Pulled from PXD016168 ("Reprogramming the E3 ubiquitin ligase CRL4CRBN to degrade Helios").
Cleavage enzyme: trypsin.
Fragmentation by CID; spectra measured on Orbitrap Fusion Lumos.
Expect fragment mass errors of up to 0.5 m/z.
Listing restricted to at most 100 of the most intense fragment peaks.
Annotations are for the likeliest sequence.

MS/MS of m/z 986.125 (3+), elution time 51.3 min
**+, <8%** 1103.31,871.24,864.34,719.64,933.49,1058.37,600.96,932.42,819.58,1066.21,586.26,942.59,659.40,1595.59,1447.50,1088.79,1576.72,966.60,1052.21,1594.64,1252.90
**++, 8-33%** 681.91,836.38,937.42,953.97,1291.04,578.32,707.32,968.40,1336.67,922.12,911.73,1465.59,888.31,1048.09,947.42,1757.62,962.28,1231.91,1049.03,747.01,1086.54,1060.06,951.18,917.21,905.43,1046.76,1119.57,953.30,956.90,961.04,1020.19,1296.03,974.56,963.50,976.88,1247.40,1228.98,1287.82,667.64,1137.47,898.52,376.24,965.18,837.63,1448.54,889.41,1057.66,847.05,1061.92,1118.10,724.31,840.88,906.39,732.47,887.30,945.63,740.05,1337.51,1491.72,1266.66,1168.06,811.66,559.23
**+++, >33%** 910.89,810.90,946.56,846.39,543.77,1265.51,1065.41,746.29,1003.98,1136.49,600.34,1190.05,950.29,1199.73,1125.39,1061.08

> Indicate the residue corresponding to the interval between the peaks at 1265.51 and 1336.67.
Measured gap 71.16 versus residue mass 71.04: a match to alanine (A).

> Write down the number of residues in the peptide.
22 residues long.

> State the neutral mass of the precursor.
Result 2955.353 Da; calc: (m/z − 1.00728) × 3.

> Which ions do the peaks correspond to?
376.24 (y1 +K[+229.1629]); 578.32 (y3 +SD); 707.32 (y4 +E); 836.38 (y5 +E); 950.29 (y6 +N); 1065.41 (y7 +D); 1136.49 (y8 +A); 1265.51 (y9 +E); 1336.67 (y10 +A); 1465.59 (y11 +E); 1594.64 (y12 +E); 1757.62 (y13 +Y); 1199.73 (y19(2+)); 559.23 (b3 +[+229.1629]-VTE); 1086.54 (b8); 543.77 (b8(2+)); 600.34 (b9(2+) +I); 681.91 (b10(2+) +Y); 1491.72 (b11 +E); 746.29 (b11(2+)); 810.90 (b12(2+) +E); 846.39 (b13(2+) +A); 910.89 (b14(2+) +E); 946.56 (b15(2+) +A); 1003.98 (b16(2+) +D); 1061.08 (b17(2+) +N); 1125.39 (b18(2+) +E); 1190.05 (b19(2+) +E); 1291.04 (b21(2+) +SD); 932.42 (y6-H2O); 933.49 (y6-NH3); 1448.54 (y11-NH3); 724.31 (y11-H2O(2+)); 1576.72 (y12-H2O); 937.42 (b15-H2O(2+)); 951.18 (y6 isotope); 1066.21 (y7 isotope); 1137.47 (y8 isotope); 1266.66 (y9 isotope); 1337.51 (y10 isotope); 1595.59 (y12 isotope)

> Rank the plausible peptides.
[+229.1629]-VTETSSHDIYEEAEADNEESDK[+229.1629]
Match confidence: high, 99%
Other candidates: none in contention

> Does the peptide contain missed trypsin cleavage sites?
None.

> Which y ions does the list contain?
y1, y3, y4, y5, y6, y7, y8, y9, y10, y11, y12, y13 and y19.